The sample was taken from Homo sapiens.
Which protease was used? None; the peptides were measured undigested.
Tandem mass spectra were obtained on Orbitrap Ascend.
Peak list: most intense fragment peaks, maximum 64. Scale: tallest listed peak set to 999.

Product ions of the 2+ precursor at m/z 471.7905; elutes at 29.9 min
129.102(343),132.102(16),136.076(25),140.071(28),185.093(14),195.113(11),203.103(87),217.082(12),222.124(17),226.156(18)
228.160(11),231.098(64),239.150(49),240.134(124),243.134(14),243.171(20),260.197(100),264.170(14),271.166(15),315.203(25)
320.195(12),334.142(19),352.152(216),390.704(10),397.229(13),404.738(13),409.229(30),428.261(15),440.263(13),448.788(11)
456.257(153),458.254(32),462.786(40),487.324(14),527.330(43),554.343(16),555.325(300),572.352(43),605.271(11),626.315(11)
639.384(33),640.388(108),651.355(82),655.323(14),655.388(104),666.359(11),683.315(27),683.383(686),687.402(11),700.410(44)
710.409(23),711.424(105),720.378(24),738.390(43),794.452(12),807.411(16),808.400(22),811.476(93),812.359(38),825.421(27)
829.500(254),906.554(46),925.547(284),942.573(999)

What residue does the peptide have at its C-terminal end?
Residue: leucine or isoleucine (L/I).

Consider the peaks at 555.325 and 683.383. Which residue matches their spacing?
A gap of 128.058 fits glutamine (Q), residue mass 128.059.

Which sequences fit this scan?
VRAEVQKL
Match probability: 99%

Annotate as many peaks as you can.
132.10 -> y(1) | 239.15 -> b(2)-NH3 | 243.17 -> y(2)-NH3 | 260.20 -> y(2) | 428.26 -> a(4) | 456.26 -> b(4) | 462.79 -> p-H2O^2 | 487.32 -> y(4) | 527.33 -> a(5) | 555.33 -> b(5) | 655.39 -> a(6) | 666.36 -> b(6)-NH3 | 683.38 -> b(6) | 687.40 -> y(6) | 794.45 -> b(7)-NH3 | 811.48 -> b(7) | 942.57 -> p

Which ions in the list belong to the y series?
y1, y2, y4 and y6.

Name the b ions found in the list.
b4, b5, b6 and b7.